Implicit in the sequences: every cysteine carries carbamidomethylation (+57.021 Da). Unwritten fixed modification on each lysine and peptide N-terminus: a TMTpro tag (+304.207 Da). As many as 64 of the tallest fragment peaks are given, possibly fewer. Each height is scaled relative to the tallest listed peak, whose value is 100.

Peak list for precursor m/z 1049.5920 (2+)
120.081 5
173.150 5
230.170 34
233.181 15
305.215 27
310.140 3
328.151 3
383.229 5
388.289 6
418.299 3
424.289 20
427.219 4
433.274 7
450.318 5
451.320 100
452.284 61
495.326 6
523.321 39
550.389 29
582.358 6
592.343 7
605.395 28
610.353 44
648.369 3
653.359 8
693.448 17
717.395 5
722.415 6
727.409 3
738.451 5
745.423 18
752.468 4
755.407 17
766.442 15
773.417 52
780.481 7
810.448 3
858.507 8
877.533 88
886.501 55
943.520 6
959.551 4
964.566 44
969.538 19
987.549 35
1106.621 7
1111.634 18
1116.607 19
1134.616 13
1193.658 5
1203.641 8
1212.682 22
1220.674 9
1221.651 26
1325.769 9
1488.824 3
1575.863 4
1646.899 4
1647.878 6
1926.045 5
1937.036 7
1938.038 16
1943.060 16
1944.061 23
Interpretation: FASYLTFSPSE[Methyl]VK
Reliability: good, 90%
Competing matches: none
Modified residues: methylation on E11
Elemental formula: C87[13C]14H154N16[15N]4O27
Bond coverage: 12 of 12
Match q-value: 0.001
Protein: Delta-1-pyrroline-5-carboxylate synthase (ALDH18A1, P54886)
Position in protein: 650-662
Organism: Homo sapiens
Observed mass: 2097.169 Da
Assigned peaks:
120.081 5 Imm-F
173.150 5 ?
230.170 34 ?
233.181 15 ?
305.215 27 tag ion
310.140 3 internal PSE[Methyl]-H2O
328.151 3 internal PSE[Methyl]
383.229 5 ?
388.289 6 ?
418.299 3 ?
424.289 20 a1
427.219 4 internal PSE[Methyl]V
433.274 7 ?
450.318 5 ?
451.320 100 y1
452.284 61 b1
495.326 6 a2
523.321 39 b2
550.389 29 y2
582.358 6 a3
592.343 7 b3-H2O
605.395 28 ?
610.353 44 b3
648.369 3 ?
653.359 8 ?
693.448 17 y3
717.395 5 ?
722.415 6 ?
727.409 3 ?
738.451 5 ?
745.423 18 a4
752.468 4 ?
755.407 17 b4-H2O
766.442 15 ?
773.417 52 b4
780.481 7 y4
810.448 3 ?
858.507 8 a5
877.533 88 y5
886.501 55 b5
943.520 6 ?
959.551 4 a6
964.566 44 y6
969.538 19 b6-H2O
987.549 35 b6
1106.621 7 a7
1111.634 18 y7
1116.607 19 b7-H2O
1134.616 13 b7
1193.658 5 a8
1203.641 8 b8-H2O
1212.682 22 y8
1220.674 9 ?
1221.651 26 b8
1325.769 9 y9
1488.824 3 y10
1575.863 4 y11
1646.899 4 y12
1647.878 6 ?
1926.045 5 ?
1937.036 7 ?
1938.038 16 ?
1943.060 16 ?
1944.061 23 ?

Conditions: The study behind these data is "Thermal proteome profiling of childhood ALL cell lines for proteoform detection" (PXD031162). The sample was obtained from Homo sapiens. The protein sample was treated with trypsin for digestion. The instrument was Q Exactive HF, and the fragmentation method was HCD.